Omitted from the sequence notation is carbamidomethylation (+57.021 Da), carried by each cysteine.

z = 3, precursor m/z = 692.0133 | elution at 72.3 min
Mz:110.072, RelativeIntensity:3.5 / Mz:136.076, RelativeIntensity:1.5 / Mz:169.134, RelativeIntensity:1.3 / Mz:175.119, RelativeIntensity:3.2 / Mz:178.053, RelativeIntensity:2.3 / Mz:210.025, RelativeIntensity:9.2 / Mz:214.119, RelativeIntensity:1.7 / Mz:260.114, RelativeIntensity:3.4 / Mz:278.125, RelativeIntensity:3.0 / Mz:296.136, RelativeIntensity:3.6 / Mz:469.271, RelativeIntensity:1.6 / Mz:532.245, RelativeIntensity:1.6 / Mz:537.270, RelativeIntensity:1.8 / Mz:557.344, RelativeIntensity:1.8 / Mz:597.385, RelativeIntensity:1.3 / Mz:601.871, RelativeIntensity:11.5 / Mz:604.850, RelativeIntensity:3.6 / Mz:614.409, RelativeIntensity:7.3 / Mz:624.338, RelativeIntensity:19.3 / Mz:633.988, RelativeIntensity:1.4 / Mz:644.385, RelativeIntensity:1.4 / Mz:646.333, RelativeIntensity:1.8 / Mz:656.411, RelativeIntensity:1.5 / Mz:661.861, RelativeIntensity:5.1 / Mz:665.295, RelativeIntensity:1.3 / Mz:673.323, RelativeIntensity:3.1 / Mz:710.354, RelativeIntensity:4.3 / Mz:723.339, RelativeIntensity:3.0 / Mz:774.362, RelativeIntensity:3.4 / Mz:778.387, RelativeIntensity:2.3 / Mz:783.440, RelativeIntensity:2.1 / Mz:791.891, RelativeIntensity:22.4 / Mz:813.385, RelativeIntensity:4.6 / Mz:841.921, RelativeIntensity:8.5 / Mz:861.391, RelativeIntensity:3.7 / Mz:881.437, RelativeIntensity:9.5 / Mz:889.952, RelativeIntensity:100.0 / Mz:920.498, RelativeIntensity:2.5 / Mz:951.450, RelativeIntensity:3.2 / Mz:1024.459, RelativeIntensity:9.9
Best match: ASHPVYGDYFHADLVARR, probability 0.90
Elemental formula: C94H136N28O26
Error: +0.0 ppm
Backbone bonds with an ion: 7 of 17
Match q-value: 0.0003
From protein: DUF1365-domain-containing protein (CHLRE_06g269300v5, A0A2K3DN87)
Species: Chlamydomonas reinhardtii
Measured neutral mass: 2073.018 Da
Residues the ladder does not order: A1-H3, P4-V5, G7-D8, Y9-F10, H11-D13, L14-R17
Fragment annotation: 110.072: imm H; 136.076: imm Y; 175.119: y1; 278.125: b3-H2O; 296.136: b3; 469.271: y8^2+; 597.385: y5-NH3; 614.409: y5; 624.338: y10^2+; 710.354: y12^2+; 783.440: y7-NH3; 791.891: y13^2+; 881.437: y15-NH3^2+; 889.952: y15^2+; 920.498: y8-NH3

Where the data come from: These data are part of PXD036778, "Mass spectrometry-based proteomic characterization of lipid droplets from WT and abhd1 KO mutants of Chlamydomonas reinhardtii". This sample is of Chlamydomonas reinhardtii origin. Conditions of this sample: material: isolated lipid droplets; treatment: nitrogen starvation; genotype: abhd1-1 knockout. enzyme=trypsin. Instrument: Q Exactive HF.